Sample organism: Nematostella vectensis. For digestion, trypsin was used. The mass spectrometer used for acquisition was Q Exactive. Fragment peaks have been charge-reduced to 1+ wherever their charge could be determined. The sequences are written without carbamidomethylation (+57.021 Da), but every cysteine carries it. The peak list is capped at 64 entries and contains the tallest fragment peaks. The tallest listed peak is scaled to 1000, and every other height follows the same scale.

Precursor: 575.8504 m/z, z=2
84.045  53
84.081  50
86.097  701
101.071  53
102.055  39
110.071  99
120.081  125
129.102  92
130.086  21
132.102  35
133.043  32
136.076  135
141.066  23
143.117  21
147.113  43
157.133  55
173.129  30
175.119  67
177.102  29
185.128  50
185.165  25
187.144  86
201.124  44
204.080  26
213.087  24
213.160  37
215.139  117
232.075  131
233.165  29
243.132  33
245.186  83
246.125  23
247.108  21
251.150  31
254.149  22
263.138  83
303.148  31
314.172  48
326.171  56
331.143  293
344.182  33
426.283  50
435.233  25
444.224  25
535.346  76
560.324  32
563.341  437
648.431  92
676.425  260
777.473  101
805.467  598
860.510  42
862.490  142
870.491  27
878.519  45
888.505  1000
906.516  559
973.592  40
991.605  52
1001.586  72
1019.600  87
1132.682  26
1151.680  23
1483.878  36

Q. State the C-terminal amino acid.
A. Residue: leucine or isoleucine (L/I).

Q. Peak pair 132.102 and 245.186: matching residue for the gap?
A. Subtraction gives 113.084, which matches the residue mass of leucine or isoleucine (L/I) (113.084).

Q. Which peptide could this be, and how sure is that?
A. GRVIHLETLL (99%)

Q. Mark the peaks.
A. y1 at 132.10, y2 at 245.19, b4 at 426.28, b5 at 563.34, b6 at 676.43, b7 at 805.47, b8 at 906.52, b9 at 1019.60, b8-H2O at 888.51, b9-H2O at 1001.59, a5 at 535.35, a6 at 648.43, a7 at 777.47, a8 at 878.52, a9 at 991.61, int. VI-CO at 185.17, int. TL-CO at 187.14, int. VI at 213.16, int. TL at 215.14, int. LE at 243.13, int. IH at 251.15, int. LET-H2O at 326.17, int. LET at 344.18, imm(E-H2O) at 84.05, imm(L/I) at 86.10, imm(E) at 102.06, imm(H) at 110.07

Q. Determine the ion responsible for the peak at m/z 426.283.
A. Ion b4 is the peak at m/z 426.283: the first 4 residues (GRVI), charge 1+.

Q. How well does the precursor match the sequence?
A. The mass error is -0.6 ppm, as the calculated m/z is 575.8508.